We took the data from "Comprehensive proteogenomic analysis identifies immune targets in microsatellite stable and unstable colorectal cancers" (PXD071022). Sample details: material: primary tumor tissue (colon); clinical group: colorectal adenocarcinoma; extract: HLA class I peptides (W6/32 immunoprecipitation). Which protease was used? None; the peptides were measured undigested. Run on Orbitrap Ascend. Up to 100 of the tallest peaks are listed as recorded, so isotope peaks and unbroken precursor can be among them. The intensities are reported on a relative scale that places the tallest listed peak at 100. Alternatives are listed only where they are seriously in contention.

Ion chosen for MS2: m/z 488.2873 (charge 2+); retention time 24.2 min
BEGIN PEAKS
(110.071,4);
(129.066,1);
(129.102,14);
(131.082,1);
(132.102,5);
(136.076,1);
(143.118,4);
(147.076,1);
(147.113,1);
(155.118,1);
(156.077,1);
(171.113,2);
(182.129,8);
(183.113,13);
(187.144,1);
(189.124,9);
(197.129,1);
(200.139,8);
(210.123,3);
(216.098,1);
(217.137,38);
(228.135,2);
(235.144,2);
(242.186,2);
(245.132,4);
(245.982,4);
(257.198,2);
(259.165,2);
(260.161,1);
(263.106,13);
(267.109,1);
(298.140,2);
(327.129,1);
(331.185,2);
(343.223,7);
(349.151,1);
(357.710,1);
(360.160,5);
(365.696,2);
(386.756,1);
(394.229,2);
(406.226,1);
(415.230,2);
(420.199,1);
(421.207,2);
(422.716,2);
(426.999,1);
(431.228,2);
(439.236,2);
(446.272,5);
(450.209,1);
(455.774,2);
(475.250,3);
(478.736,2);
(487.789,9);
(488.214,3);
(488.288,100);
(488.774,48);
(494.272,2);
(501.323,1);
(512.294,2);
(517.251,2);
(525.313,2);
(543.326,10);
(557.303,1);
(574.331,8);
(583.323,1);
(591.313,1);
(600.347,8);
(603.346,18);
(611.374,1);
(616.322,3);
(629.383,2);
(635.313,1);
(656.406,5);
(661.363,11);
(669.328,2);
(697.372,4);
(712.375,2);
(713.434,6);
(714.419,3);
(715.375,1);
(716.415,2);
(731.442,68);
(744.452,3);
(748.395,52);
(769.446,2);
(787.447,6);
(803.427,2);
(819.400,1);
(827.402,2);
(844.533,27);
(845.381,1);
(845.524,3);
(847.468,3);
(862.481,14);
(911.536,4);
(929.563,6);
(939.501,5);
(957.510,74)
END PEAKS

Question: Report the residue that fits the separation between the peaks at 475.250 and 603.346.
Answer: The gap is 128.096, which matches lysine (K), residue mass 128.095.

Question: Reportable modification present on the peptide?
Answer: Modifications to report: none.

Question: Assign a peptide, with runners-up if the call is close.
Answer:
* MLKKQSAGL (confidence 0.99)

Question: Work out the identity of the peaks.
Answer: {"132.102": "y1", "171.113": "y2-H2O", "189.124": "y2", "216.098": "int(SAG)", "217.137": "a2", "245.132": "b2", "260.161": "y3", "357.710": "y7-NH3++", "394.229": "b7++", "415.230": "int(KQSA)", "475.250": "y5", "488.288": "precursor++", "501.323": "b4", "603.346": "y6", "611.374": "b5-H2O", "629.383": "b5", "713.434": "y7-H2O", "714.419": "y7-NH3", "716.415": "b6", "731.442": "y7", "769.446": "b7-H2O", "787.447": "b7", "844.533": "y8"}
Probably co-isolated: QVSSQRTGL (2+, m/z 488.26): b2 228.135, y4 446.272, y5 574.331, y6 661.363, y7 748.395, y8 847.468